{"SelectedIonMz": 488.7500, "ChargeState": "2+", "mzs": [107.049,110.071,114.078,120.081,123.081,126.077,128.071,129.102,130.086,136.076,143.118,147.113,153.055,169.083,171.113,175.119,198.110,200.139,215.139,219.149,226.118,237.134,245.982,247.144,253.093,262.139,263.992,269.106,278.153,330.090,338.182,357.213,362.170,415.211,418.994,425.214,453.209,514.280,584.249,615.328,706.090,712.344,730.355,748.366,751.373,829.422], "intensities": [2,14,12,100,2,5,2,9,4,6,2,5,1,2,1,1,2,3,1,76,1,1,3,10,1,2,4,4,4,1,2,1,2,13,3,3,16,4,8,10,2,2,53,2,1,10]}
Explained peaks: 147.11 is y1 +K, 278.15 is y2 +M, 415.21 is y3 +H, 514.28 is y4 +V, 615.33 is y5 +T, 730.36 is y6 +D, 829.42 is y7 +V, 247.14 is b2 +FV, 362.17 is b3 +D, 129.10 is y1-H2O, 130.09 is y1-NH3, 712.34 is y6-H2O, 219.15 is a2, 237.13 is int VH, 269.11 is int HM, 338.18 is int TVH, 453.21 is int DTVH, 110.07 is imm. H, 120.08 is imm. F
Top hit: FVDTVHMK (99%)
Theoretical neutral mass: 975.4848 Da | Intensity explained: 82% | Backbone bonds with an ion: 7 of 7 | From protein: D-fructose 1,6-bisphosphatase class 2/sedoheptulose 1,7-bisphosphatase (slr2094, P73922) | Location: 329-336 | Taxon: Synechocystis sp. | Order not fixed by the main ion series: none

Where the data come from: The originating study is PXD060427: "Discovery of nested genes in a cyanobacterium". The biological source of the sample is Synechocystis sp. PCC 6803. Sample conditions: strain: PCC 6803 wild type; material: cells; genotype: wild type carrying rhamnose-inducible FLAG-tagged protein plasmid; medium: CD medium, high-density cultivation; time: 24 h after rhamnose induction; extract: anti-FLAG co-immunoprecipitation eluate. Peptides were generated by digestion with trypsin. The measurements were made on Q Exactive HF. Peaks come from MaxQuant's processed lists, in which most multiply charged fragments are given as 1+.